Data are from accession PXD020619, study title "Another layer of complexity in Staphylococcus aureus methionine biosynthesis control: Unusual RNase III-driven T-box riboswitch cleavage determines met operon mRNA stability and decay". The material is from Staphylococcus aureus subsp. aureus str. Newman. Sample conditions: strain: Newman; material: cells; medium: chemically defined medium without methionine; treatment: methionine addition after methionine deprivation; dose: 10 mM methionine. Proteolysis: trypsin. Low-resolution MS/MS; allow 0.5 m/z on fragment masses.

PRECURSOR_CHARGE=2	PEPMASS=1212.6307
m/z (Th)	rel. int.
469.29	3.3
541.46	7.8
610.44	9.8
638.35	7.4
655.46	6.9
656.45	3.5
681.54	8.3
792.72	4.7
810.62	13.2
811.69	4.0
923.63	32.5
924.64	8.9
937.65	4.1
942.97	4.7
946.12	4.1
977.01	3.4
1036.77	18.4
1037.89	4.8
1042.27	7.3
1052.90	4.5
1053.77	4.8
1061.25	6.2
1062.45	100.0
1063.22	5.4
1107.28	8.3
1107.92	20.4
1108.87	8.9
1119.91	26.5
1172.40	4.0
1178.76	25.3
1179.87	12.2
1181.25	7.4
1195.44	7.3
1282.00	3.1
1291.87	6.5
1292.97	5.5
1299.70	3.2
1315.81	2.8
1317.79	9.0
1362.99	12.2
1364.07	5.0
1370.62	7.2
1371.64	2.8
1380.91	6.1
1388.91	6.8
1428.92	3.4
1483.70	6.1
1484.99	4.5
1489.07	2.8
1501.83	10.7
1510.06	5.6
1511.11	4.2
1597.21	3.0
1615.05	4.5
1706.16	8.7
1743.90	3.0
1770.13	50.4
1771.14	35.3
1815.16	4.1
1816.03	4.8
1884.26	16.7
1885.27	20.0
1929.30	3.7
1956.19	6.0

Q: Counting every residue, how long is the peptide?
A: Length: 24 residues.

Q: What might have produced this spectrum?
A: SVDPAANPYM(ox)ALAAILEAGLDGIK(+8) (99%)

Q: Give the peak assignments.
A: {"541.46": "b6", "610.44": "y6", "638.35": "b7-NH3", "655.46": "b7", "656.45": "b7 M+1", "681.54": "y7", "792.72": "y8-H2O", "810.62": "y8", "811.69": "y8 M+1", "923.63": "y9", "924.64": "y9 M+1", "1036.77": "y10", "1037.89": "y10 M+1", "1062.45": "y21++ or b10", "1107.92": "y11", "1108.87": "y11 M+1", "1119.91": "y22++", "1178.76": "y12", "1179.87": "y12 M+1", "1291.87": "y13", "1292.97": "y13 M+1", "1299.70": "b13-H2O", "1317.79": "b13", "1362.99": "y14", "1364.07": "y14 M+1", "1388.91": "b14", "1484.99": "b15-NH3", "1501.83": "b15", "1510.06": "y15", "1511.11": "y15 M+1", "1615.05": "b16", "1743.90": "b17", "1770.13": "y17", "1771.14": "y17 M+1", "1815.16": "b18", "1816.03": "b18 M+1", "1884.26": "y18", "1885.27": "y18 M+1"}

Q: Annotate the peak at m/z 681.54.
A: Ion: y7. m/z: 681.54. Corresponds to the last 7 residues (AGLDGIK), charge 1+.